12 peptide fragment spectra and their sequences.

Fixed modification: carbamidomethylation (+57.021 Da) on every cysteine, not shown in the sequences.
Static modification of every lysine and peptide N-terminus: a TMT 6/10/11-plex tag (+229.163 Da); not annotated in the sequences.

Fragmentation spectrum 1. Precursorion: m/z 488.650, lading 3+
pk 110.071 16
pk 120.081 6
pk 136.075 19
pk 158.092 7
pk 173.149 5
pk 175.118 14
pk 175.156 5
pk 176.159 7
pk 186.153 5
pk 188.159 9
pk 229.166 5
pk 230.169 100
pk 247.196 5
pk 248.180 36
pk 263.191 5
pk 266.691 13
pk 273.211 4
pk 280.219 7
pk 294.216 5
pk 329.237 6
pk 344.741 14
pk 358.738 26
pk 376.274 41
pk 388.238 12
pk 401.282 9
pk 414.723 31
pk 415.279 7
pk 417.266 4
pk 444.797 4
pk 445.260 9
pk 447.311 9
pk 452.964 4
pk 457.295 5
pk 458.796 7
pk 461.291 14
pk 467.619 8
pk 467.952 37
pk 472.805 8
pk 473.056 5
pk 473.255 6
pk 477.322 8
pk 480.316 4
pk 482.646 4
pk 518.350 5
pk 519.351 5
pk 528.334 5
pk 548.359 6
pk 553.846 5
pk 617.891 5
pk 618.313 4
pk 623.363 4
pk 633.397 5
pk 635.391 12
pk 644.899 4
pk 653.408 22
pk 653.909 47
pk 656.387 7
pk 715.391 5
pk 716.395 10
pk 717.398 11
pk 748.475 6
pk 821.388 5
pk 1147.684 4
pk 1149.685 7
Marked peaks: 376.274 y1, 477.322 y2, 548.359 y3, 635.391 y4, 748.475 y5, 294.216 b1^2+, 358.738 b2^2+, 415.279 b3^2+, 458.796 b4^2+, 482.646 parent-H2O^3+, 230.169 intact tag
Candidate sequences:
1. KELSATK	very high
Explained intensity: 30%; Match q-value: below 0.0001; Species: Mus musculus; Neutral mass: 1462.928 Da

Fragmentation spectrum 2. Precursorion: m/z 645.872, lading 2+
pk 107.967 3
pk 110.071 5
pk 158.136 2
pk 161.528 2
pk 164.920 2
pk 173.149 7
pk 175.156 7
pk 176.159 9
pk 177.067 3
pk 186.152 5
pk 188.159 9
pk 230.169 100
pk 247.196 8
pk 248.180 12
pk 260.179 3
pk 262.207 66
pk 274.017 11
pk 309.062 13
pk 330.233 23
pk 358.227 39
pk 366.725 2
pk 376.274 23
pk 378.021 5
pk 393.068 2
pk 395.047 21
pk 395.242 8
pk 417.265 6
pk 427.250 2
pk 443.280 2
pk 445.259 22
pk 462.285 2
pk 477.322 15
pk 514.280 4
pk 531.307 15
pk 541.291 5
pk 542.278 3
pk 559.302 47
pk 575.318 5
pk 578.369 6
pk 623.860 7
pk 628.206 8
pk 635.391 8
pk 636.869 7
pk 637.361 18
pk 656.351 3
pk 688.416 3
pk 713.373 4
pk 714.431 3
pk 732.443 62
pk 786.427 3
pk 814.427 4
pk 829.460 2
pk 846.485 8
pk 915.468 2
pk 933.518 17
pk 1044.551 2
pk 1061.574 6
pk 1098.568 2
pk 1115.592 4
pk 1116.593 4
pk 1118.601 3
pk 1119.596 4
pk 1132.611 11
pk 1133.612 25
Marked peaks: 376.274 y1, 477.322 y2, 578.369 y3, 635.391 y4, 732.443 y5, 366.725 y5^2+, 846.485 y6, 933.518 y7, 358.227 b1, 445.259 b2, 559.302 b3, 656.351 b4, 713.373 b5, 814.427 b6, 915.468 b7, 714.431 y5-H2O, 829.460 y6-NH3, 427.250 b2-H2O, 541.291 b3-H2O, 542.278 b3-NH3, 330.233 a1, 417.265 a2, 531.307 a3, 786.427 a6, 636.869 parent-H2O^2+, 637.361 parent-NH3^2+, 230.169 intact tag
Candidate sequences:
1. QSNPGTTK	very high
Explained intensity: 61%; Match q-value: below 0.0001; Neutral mass: 1289.729 Da

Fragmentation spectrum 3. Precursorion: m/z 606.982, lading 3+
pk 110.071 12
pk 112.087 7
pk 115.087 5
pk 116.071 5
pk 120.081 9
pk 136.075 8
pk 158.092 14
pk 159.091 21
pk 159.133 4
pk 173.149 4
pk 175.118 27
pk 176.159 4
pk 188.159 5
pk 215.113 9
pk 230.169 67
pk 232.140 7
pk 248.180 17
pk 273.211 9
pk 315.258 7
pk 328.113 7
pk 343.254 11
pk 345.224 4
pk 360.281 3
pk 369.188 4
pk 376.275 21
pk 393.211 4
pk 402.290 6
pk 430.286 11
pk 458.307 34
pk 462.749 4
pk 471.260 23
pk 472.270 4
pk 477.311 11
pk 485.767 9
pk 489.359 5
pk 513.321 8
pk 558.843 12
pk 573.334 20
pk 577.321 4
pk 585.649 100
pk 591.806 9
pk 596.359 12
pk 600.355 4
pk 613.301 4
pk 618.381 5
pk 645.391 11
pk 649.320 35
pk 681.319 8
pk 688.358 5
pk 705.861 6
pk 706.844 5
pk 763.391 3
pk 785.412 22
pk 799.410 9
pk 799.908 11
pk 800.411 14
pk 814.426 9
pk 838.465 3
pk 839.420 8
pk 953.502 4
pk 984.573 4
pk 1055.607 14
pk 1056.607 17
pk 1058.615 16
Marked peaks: 175.118 y1, 232.140 y2, 345.224 y3, 458.307 y4, 573.334 y5, 688.358 y6, 785.412 y7, 393.211 y7^2+, 471.260 y8^2+, 343.254 b1, 430.286 b2, 577.321 b3, 681.319 b9^2+, 158.092 y1-NH3, 215.113 y2-NH3, 462.749 y8-NH3^2+, 613.301 y10-NH3^2+, 513.321 b3-CH4SO, 814.426 b5-CH4SO, 315.258 a1, 402.290 a2, 585.649 parent-CH4SO^3+, 328.113 int. PDD, 369.188 int. DRP, 112.087 Imm-R-NH3, 159.091 Imm-W, 230.169 intact tag
Candidate sequences:
1. LSM[+15.9949]WDRPDDLIGR	very high
Explained intensity: 57%; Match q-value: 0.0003; Species: Mus musculus; Neutral mass: 1817.924 Da

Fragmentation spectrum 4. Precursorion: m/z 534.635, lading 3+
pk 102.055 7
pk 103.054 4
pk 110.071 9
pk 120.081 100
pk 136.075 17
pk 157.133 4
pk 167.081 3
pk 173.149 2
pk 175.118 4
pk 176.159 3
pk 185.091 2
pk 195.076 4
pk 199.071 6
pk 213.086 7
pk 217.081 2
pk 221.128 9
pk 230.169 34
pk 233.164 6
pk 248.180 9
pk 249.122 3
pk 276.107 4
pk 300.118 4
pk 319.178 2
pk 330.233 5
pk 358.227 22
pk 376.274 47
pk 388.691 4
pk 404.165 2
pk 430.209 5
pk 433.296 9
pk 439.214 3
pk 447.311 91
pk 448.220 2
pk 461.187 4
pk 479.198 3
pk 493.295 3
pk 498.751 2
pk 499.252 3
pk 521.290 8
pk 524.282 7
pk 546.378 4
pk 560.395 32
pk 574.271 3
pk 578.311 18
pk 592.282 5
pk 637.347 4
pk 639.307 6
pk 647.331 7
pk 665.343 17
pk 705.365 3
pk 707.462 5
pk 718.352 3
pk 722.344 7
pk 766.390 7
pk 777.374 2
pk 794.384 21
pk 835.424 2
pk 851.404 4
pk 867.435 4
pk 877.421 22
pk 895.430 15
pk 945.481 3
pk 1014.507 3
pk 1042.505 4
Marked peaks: 376.274 y1, 447.311 y2, 560.395 y3, 707.462 y4, 358.227 b1, 521.290 b2, 578.311 b3, 665.343 b4, 794.384 b5, 895.430 b6, 1042.505 b7, 647.331 b4-H2O, 877.421 b6-H2O, 330.233 a1, 493.295 a2, 637.347 a4, 766.390 a5, 867.435 a6, 1014.507 a7, 199.071 int. SE-H2O, 217.081 int. SE, 221.128 int. TF-CO, 249.122 int. TF, 102.055 Imm-E, 120.081 Imm-F, 136.075 Imm-Y, 230.169 intact tag
Candidate sequences:
1. QYGSETFLAK	very high
Explained intensity: 77%; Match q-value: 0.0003; Neutral mass: 1600.883 Da

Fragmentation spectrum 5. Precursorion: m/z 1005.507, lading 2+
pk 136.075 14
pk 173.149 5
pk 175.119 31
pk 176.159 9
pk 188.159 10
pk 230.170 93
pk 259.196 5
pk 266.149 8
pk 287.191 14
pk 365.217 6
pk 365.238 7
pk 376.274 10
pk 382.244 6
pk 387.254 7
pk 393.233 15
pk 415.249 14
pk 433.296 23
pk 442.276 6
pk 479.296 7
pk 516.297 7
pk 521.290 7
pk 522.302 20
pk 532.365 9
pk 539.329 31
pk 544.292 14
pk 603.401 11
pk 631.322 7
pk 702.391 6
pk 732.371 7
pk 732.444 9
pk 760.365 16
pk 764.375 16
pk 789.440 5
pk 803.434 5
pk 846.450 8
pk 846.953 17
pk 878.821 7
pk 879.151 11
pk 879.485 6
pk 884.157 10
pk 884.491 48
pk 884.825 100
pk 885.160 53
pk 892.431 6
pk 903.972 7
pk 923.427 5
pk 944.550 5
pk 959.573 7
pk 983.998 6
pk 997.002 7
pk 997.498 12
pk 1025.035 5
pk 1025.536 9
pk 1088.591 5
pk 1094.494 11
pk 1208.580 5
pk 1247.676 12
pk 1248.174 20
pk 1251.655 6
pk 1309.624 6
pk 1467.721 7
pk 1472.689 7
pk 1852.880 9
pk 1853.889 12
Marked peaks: 175.119 y1, 442.276 y4, 539.329 y5, 702.391 y6, 803.434 y7, 287.191 b1, 415.249 b2, 544.292 b3, 631.322 b4, 760.365 b5, 923.427 b6, 1094.494 b8, 522.302 y5-NH3, 259.196 a1, 387.254 a2, 516.297 a3, 732.371 a5, 997.002 parent-NH3^2+, 266.149 int. PPA, 365.217 int. PPAV, 136.075 Imm-Y, 230.170 intact tag, 997.498 parent-NH3^2+ 13C
Candidate sequences:
1. GQESEYGNITYPPAVR	very high
Explained intensity: 39%; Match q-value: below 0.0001; Species: Mus musculus; Neutral mass: 2008.999 Da

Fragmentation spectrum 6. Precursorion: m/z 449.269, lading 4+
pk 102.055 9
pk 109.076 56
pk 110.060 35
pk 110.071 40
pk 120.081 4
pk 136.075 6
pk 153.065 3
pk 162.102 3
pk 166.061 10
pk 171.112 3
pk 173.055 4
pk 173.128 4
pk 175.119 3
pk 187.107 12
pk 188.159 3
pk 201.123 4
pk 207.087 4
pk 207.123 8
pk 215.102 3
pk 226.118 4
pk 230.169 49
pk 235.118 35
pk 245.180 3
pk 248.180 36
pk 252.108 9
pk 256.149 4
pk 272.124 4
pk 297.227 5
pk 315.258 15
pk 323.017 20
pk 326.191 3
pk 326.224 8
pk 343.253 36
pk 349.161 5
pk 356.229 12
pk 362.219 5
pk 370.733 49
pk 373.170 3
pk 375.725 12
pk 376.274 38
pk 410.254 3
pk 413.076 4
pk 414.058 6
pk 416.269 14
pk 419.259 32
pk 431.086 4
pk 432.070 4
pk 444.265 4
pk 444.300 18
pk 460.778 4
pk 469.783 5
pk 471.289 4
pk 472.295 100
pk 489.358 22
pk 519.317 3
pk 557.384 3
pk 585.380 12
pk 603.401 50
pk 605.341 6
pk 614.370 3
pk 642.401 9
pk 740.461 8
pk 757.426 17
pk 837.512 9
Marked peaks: 376.274 y1, 489.358 y2, 245.180 y2^2+, 603.401 y3, 740.461 y4, 370.733 y4^2+, 837.512 y5, 419.259 y5^2+, 469.783 y6^2+, 519.317 y7^2+, 605.341 y9^2+, 343.253 b1, 472.295 b2, 585.380 b3, 642.401 b4, 757.426 b5, 362.219 y4-NH3^2+, 460.778 y6-H2O^2+, 315.258 a1, 444.300 a2, 557.384 a3, 171.112 int. LG, 173.055 int. GD, 173.128 int. VT-CO, 187.107 int. DV-CO, 201.123 int. VT, 207.123 int. PH-CO, 215.102 int. DV, 235.118 int. PH, 252.108 int. HN, 272.124 int. GDV, 349.161 int. PHN, 373.170 int. GDVT, 102.055 Imm-E, 110.071 Imm-H, 230.169 intact tag
Candidate sequences:
1. IELGDVTPHNIK	very high
Explained intensity: 70%; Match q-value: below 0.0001; Species: Mus musculus; Neutral mass: 1793.047 Da

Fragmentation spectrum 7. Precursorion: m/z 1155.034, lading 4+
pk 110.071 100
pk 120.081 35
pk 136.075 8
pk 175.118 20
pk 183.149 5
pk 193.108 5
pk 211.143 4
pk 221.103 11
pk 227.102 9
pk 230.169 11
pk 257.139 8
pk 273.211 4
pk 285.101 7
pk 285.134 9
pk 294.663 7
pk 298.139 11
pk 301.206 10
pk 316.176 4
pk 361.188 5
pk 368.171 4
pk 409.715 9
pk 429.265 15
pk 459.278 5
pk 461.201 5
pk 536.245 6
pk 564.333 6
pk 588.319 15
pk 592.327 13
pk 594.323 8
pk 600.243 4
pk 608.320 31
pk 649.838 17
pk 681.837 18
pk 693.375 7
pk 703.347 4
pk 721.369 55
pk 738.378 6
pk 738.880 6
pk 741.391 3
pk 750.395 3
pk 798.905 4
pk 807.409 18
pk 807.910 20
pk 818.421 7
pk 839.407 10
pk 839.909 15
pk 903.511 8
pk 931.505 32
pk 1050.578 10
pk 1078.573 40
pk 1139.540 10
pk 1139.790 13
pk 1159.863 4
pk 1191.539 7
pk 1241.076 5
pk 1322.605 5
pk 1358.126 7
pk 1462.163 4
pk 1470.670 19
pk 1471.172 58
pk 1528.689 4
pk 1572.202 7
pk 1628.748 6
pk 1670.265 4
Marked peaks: 175.118 y1, 459.278 y3, 588.319 y4, 294.663 y4^2+, 703.347 y5, 1470.670 y24^2+, 301.206 b1, 429.265 b2, 592.327 b3, 721.369 b4, 818.421 b5, 931.505 b6, 1078.573 b7, 608.320 b8^2+, 681.837 b9^2+, 738.378 b10^2+, 839.407 b12^2+, 1462.163 y24-NH3^2+, 273.211 a1, 564.333 a3, 693.375 a4, 903.511 a6, 1050.578 a7, 183.149 int. PL-CO, 211.143 int. PL, 227.102 int. EP, 257.139 int. FH-CO, 285.101 int. HM[+15.9949], 285.134 int. FH, 298.139 int. PEA, 461.201 int. PEAY, 110.071 Imm-H, 120.081 Imm-F, 136.075 Imm-Y, 230.169 intact tag, 738.880 b10^2+ 13C, 839.909 b12^2+ 13C, 1471.172 y24^2+ 13C
Candidate sequences:
1. AQYEPLFHM[+15.9949]LSDPEAYVFTCVNQTAEQQELEDEQRR	high
Explained intensity: 77%; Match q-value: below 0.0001; Neutral mass: 4616.107 Da

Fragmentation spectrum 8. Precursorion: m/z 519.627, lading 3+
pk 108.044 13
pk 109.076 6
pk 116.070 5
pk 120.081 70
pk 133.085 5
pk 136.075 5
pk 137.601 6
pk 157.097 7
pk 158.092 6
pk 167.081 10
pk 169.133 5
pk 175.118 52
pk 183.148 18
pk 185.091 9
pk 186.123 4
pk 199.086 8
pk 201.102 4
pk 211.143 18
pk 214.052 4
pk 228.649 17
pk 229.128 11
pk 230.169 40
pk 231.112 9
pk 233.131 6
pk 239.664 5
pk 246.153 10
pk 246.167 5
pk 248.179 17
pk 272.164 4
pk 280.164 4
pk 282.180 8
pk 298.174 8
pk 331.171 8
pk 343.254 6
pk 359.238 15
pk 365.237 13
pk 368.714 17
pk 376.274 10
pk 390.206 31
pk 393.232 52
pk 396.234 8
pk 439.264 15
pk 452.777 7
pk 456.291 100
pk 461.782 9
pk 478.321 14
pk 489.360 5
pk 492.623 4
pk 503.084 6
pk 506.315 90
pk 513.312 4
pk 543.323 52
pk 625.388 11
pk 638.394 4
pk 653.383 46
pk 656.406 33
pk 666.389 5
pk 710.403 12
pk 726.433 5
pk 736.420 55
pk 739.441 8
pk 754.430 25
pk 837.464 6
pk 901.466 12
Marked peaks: 175.118 y1, 246.153 y2, 359.238 y3, 456.291 y4, 228.649 y4^2+, 543.323 y5, 272.164 y5^2+, 656.406 y6, 393.232 b1, 506.315 b2, 653.383 b3, 754.430 b4, 901.466 b5, 158.092 y1-NH3, 229.128 y2-NH3, 439.264 y4-NH3, 638.394 y6-H2O, 739.441 y7-CH4SO, 736.420 b4-H2O, 837.464 b5-CH4SO, 365.237 a1, 478.321 a2, 625.388 a3, 726.433 a4, 157.097 int. SP-CO, 167.081 int. SP-H2O, 183.148 int. PL-CO, 185.091 int. SP, 211.143 int. PL, 280.164 int. LSP-H2O, 282.180 int. PLA, 298.174 int. LSP, 120.081 Imm-F, 136.075 Imm-Y, 230.169 intact tag
Candidate sequences:
1. YIFTM[+15.9949]LSPLAR	very high
Explained intensity: 78%; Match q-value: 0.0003; Species: Mus musculus; Neutral mass: 1555.859 Da

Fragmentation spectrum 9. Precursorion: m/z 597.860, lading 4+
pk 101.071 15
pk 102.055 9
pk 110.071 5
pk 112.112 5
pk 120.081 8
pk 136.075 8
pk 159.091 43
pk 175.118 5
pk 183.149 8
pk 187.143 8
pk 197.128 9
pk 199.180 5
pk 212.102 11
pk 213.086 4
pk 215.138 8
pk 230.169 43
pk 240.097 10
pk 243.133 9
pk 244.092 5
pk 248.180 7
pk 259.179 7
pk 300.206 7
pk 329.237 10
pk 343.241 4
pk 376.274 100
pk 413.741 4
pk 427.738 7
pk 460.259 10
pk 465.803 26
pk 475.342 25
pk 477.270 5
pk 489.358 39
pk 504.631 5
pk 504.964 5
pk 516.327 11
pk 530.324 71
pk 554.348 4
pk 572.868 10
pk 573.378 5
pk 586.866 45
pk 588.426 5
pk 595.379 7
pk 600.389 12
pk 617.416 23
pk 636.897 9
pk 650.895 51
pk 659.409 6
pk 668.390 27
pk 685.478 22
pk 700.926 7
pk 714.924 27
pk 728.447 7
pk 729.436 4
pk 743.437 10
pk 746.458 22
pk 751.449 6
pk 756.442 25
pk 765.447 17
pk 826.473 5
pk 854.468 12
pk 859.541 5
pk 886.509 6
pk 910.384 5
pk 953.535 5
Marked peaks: 376.274 y1, 489.358 y2, 617.416 y3, 746.458 y4, 859.541 y5, 460.259 b2, 465.803 b4^2+, 530.324 b5^2+, 586.866 b6^2+, 650.895 b7^2+, 714.924 b8^2+, 765.447 b9^2+, 886.509 b11^2+, 600.389 y3-NH3, 728.447 y4-H2O, 729.436 y4-NH3, 756.442 b9-H2O^2+, 187.143 int. TL-CO, 197.128 int. TL-H2O, 215.138 int. TL, 243.133 int. EL, 101.071 Imm-Q, 102.055 Imm-E, 230.169 intact tag
Candidate sequences:
1. TELKELQQTLEQLK	very high
Explained intensity: 62%; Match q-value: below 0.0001; Species: Mus musculus; Neutral mass: 2387.411 Da

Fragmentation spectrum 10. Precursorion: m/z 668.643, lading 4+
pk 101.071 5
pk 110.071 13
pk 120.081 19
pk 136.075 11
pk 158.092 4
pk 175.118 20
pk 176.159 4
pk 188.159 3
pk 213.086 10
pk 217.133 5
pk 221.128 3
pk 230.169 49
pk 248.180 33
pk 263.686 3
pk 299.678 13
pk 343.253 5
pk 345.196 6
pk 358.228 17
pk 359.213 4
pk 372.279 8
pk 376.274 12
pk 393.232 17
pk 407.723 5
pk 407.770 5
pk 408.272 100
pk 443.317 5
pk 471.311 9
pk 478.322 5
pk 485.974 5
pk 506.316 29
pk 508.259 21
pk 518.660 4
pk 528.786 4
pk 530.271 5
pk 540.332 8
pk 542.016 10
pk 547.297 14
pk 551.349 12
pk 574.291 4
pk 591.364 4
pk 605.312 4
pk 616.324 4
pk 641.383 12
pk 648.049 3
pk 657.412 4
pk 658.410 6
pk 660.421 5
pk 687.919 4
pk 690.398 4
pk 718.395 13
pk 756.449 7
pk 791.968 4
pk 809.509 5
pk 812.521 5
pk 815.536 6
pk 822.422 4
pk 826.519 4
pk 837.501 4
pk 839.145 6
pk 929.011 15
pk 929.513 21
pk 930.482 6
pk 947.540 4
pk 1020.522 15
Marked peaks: 175.118 y1, 547.297 y4, 822.422 y6, 1020.522 y8, 929.011 y14^2+, 343.253 b1, 815.536 b3, 408.272 b3^2+, 485.974 b7^3+, 826.519 b9^2+, 551.349 b9^3+, 158.092 y1-NH3, 530.271 y4-NH3, 641.383 int. PEKG, 837.501 int. PEKGPV, 101.071 Imm-Q, 120.081 Imm-F, 230.169 intact tag, 929.513 y14^2+ 13C
Candidate sequences:
1. LKDPEKGPVPTFQPFQR	high
Explained intensity: 47%; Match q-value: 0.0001; Species: Mus musculus; Neutral mass: 2670.543 Da

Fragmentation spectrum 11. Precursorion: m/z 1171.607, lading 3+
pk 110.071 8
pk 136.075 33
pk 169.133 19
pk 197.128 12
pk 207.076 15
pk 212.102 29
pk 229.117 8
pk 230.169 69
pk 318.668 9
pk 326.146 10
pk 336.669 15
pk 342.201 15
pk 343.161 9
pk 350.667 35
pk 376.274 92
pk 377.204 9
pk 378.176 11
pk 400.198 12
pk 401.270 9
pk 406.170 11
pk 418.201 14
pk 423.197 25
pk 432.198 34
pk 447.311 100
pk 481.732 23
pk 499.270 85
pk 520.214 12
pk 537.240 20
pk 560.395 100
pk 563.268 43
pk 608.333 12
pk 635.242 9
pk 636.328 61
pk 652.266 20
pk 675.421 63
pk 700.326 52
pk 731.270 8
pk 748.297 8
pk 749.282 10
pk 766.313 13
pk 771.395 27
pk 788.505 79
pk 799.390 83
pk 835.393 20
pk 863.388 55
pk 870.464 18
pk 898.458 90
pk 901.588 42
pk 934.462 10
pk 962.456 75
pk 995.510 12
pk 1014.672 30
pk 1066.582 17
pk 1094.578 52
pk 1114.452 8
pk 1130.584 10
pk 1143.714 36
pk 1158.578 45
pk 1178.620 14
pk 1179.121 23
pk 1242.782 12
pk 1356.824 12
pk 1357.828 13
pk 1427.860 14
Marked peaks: 376.274 y1, 447.311 y2, 560.395 y3, 675.421 y4, 788.505 y5, 901.588 y6, 1014.672 y7, 1143.714 y8, 1242.782 y9, 1356.824 y10, 1427.860 y11, 377.204 b1, 563.268 b3, 700.326 b4, 350.667 b4^2+, 863.388 b5, 432.198 b5^2+, 962.456 b6, 481.732 b6^2+, 1158.578 b8, 499.270 b3-CH4SO, 636.328 b4-CH4SO, 799.390 b5-CH4SO, 423.197 b5-H2O^2+, 898.458 b6-CH4SO, 995.510 b7-CH4SO, 1094.578 b8-CH4SO, 835.393 a5, 934.462 a6, 1130.584 a8, 169.133 int. VP-CO, 197.128 int. VP, 212.102 int. PN, 229.117 int. VE, 326.146 int. PNN, 342.201 int. VEL, 343.161 int. NVE, 400.198 int. HYV, 537.240 int. PGGPNN, 110.071 Imm-H, 136.075 Imm-Y, 230.169 intact tag, 1357.828 y10 13C
Candidate sequences:
1. M[+15.9949]ADHYVPVPGGPNNNNYANVELILDIAK	very high
Explained intensity: 85%; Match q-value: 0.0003; Species: Mus musculus; Neutral mass: 3511.799 Da

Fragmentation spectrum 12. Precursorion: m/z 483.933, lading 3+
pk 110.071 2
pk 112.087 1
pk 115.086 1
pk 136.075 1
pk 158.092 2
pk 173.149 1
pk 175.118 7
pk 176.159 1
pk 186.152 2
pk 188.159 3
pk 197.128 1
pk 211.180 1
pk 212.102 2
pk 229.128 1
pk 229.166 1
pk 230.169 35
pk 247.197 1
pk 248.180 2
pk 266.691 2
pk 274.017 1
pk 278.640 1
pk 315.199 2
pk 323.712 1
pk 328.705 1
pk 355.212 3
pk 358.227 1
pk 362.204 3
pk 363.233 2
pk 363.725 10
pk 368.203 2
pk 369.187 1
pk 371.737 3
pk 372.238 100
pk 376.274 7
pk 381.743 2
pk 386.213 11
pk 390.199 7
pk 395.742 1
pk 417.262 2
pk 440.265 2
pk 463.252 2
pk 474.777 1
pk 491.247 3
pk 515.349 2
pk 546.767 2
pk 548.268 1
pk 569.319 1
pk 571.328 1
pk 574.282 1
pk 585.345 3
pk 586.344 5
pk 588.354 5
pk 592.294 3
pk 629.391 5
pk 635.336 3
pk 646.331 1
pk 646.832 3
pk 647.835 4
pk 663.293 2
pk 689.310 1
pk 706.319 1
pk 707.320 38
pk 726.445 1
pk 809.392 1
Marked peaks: 376.274 y1, 266.691 y2^2+, 323.712 y3^2+, 372.238 y4^2+, 390.199 b1, 491.247 b2, 592.294 b3, 707.320 b4, 515.349 y2-NH3, 629.391 y3-NH3, 315.199 y3-NH3^2+, 726.445 y4-NH3, 363.725 y4-NH3^2+, 574.282 b3-H2O, 689.310 b4-H2O, 362.204 a1, 463.252 a2, 212.102 int. PN, 368.203 int. PNR, 112.087 Imm-R-NH3, 230.169 intact tag
Candidate sequences:
1. CTTDPNRK	very high
Explained intensity: 71%; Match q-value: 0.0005; Species: Mus musculus; Neutral mass: 1448.777 Da

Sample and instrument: The sample is from Mus musculus. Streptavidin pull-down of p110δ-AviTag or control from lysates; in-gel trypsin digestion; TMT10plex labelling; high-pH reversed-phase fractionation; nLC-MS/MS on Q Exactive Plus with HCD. Sample conditions: material: CD4+ T cell blasts; extract: streptavidin affinity purification; mixed: p110δ-AviTag vs control pull-down, unstimulated vs TCR-stimulated. Enzyme: trypsin. MS2 spectra: HCD, acquired on Q Exactive Plus.